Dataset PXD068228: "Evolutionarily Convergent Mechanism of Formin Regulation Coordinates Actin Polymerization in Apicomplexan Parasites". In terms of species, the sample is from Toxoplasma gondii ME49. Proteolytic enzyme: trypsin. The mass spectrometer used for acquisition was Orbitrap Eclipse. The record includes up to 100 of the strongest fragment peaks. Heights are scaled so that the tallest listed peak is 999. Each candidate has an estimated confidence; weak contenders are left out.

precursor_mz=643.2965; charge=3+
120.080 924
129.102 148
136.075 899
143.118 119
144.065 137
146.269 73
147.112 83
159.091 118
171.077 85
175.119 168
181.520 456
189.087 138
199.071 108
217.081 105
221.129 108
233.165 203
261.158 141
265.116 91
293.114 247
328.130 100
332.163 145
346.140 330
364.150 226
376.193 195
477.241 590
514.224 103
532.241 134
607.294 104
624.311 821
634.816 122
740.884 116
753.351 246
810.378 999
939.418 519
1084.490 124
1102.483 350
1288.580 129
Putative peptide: DTFIYSVYEGEFTNSR
Posterior probability: 99%
Elemental formula: C87H122N20O30; Calculated mass: 1926.8636 Da; Matched intensity: 70%; Bonds covered: 10 of 15; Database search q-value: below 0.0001; Protein match: Transmembrane protein (TGME49_226580, S8G616); Precursor neutral mass: 1926.868 Da; Order not shown by the fragments: D1-T2, I4-Y5, S6-V7, F12-T13, N14-S15
Peaks accounted for: y_1 = 175.119, y_3 = 376.193, y_5 = 624.311, y_6 = 753.351, y_7 = 810.378, y_8 = 939.418, y_9 = 1102.483, y_11 = 1288.580, b_2 = 217.081, b_3 = 364.150, b_2-H2O = 199.071, b_3-H2O = 346.140, a_2 = 189.087, internal-FI-CO = 233.165, internal-FI = 261.158, internal-YE = 293.114, immonium F = 120.080, immonium Y = 136.075